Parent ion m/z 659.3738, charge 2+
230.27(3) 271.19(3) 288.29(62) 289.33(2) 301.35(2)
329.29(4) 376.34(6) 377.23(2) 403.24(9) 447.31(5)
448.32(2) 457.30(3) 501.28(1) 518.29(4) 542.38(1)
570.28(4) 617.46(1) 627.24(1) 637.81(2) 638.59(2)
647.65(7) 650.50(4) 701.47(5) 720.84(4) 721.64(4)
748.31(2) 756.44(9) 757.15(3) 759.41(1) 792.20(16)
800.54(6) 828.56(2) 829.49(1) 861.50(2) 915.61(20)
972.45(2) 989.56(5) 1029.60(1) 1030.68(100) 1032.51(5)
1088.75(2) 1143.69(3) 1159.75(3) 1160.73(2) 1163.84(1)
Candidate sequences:
1. [+229.1629]-VQLMVDDLR: confident
Formula: C54[13C]4H101N14[15N]O17S | Calculated mass: 1316.7325 Da | Share of listed intensity explained: 72% | Bond coverage: 8 of 8 | Precursor neutral mass: 1316.733 Da
Annotated peaks:
  271.19 y(2)-NH3
  288.29 y(2)
  329.29 b(1)
  403.24 y(3)
  457.30 b(2)
  518.29 y(4)
  570.28 b(3)
  650.50 parent-H2O^2
  701.47 b(4)
  800.54 b(5)
  861.50 y(7)
  915.61 b(6)
  989.56 y(8)
  1030.68 b(7)
  1143.69 b(8)

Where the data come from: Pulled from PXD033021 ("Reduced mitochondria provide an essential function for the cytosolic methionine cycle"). Sample origin: Paratrimastix pyriformis. Sample conditions: material: cells; tmt channels: differential centrifugation subcellular fractions (LOPIT). Digestion enzyme: trypsin. Instrument = Orbitrap Fusion; fragmentation = CID. Fragments were measured at unit resolution, so match them within 0.5 m/z.